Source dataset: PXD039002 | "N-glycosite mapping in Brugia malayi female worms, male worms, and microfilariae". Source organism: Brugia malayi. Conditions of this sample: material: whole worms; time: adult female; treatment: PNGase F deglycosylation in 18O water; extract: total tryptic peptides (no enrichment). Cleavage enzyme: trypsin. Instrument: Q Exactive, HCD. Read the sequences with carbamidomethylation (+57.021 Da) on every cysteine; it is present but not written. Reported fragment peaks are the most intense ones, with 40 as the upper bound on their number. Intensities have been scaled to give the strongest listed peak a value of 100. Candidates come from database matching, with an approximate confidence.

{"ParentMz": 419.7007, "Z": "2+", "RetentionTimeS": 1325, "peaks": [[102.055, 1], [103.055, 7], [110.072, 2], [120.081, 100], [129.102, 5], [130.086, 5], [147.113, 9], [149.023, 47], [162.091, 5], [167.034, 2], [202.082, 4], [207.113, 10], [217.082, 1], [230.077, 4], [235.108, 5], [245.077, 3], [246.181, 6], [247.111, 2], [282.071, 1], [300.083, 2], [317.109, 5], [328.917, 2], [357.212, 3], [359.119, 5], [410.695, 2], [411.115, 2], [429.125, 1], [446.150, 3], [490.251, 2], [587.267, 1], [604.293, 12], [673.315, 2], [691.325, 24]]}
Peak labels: 147.11 [y1 +K] | 246.18 [y2 +V] | 490.25 [y4 +DE] | 604.29 [y5 +N] | 691.33 [y6 +S] | 235.11 [b2 +FS] | 129.10 [y1-H2O] | 130.09 [y1-NH3] | 357.21 [y3-H2O] | 587.27 [y5-NH3] | 673.32 [y6-H2O] | 207.11 [a2] | 410.70 [prec-H2O++] | 202.08 [internal SN] | 217.08 [internal DE-CO] | 230.08 [internal ND] | 245.08 [internal DE] | 317.11 [internal SND] | 359.12 [internal NDE] | 446.15 [internal SNDE] | 102.06 [imm E] | 120.08 [imm F]
First choice: FSNDEVK (99%)
Mods: none; Elemental formula: C36H55N9O14; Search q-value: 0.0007; Taxon: Brugia malayi; Order not fixed by the main ion series: D4-E5